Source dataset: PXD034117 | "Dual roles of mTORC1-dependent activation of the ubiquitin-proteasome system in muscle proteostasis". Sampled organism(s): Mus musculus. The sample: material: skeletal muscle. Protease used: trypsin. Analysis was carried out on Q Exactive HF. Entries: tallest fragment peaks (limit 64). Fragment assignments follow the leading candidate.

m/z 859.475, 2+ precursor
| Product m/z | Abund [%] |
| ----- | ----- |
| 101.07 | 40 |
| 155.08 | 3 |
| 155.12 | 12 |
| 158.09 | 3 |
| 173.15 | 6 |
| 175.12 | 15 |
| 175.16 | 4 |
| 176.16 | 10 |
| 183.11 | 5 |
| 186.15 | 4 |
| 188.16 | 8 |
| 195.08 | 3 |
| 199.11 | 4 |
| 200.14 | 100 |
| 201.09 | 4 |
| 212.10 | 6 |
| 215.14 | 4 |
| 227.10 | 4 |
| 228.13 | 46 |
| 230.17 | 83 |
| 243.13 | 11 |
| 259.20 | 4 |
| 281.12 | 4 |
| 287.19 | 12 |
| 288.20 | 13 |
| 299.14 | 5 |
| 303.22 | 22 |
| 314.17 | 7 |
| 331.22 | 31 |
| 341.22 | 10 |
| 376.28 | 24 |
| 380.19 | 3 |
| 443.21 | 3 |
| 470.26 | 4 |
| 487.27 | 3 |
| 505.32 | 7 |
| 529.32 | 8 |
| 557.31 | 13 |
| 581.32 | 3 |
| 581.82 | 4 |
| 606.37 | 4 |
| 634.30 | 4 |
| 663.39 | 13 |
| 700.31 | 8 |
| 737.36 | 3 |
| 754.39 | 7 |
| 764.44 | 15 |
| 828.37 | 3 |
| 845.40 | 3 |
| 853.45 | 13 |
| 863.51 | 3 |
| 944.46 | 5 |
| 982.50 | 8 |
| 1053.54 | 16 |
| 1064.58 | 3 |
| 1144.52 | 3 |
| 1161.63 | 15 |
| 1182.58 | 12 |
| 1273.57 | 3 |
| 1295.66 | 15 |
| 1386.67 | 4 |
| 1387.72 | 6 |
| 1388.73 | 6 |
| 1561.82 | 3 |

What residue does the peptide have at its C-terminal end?
K = lysine.

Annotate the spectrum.
376.28 is y1, 505.32 is y2, 606.37 is y3, 663.39 is y4, 764.44 is y5, 863.51 is y6, 1064.58 is y9, 1161.63 is y10, 581.32 is y10^2+, 1387.72 is y12, 331.22 is b1, 557.31 is b3, 303.22 is a1, 529.32 is a3, 212.10 is int PGG, 299.14 is int PGGS, 230.17 is intact tag, 581.82 is y10^2+ iso1, 1388.73 is y12 iso1

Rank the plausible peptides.
(tmt)-TPEPGGSVTGTEK(tmt)
Posterior probability: 99%
Also possible: none close